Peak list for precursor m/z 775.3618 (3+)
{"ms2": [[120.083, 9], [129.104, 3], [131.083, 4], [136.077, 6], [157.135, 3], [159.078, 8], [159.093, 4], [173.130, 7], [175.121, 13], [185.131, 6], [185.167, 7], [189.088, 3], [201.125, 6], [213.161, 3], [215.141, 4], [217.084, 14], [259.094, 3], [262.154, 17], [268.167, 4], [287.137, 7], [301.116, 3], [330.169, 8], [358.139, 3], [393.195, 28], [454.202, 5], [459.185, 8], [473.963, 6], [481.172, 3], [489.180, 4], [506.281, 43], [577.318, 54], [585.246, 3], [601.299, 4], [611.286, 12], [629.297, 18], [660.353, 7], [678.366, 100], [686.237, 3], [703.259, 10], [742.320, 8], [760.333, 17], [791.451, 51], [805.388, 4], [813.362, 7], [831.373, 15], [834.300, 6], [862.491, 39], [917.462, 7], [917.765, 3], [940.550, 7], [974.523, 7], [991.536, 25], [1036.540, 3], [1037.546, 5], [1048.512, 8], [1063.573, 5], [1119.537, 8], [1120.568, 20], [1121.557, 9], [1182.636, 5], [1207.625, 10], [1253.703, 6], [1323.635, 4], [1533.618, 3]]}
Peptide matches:
* SAQGDGLMAGNDSEEALTALMSR	99%
Theoretical neutral mass: 2323.0420 Da; Matched intensity: 74%; Cleavages seen: 16 of 22; Source protein: Actin-related protein 8 (ACTR8, Q9H981); Protein's organism: Homo sapiens; Observed mass: 2323.064 Da
Peak identities:
a(2)	131.083
internal-AL-CO	157.135
b(2)	159.078
y(1)	175.121
internal-AL	185.131
internal-SE-CO	189.088
internal-LT	215.141
internal-SE	217.084
internal-EE	259.094
y(2)	262.154
b(3)	287.137
internal-QGD	301.116
internal-QGDG	358.139
y(3)	393.195
b(5)	459.185
y(4)	506.281
y(5)	577.318
a(7)	601.299
b(7)-H2O	611.286
b(7)	629.297
y(6)-H2O	660.353
y(6)	678.366
b(8)-H2O	742.320
b(8)	760.333
y(7)	791.451
b(9)-H2O	813.362
b(9)	831.373
y(8)	862.491
y(9)	991.536
y(10)	1120.568
b(16)	1533.618

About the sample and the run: Source species: Homo sapiens. The experiment used HCD for fragmentation.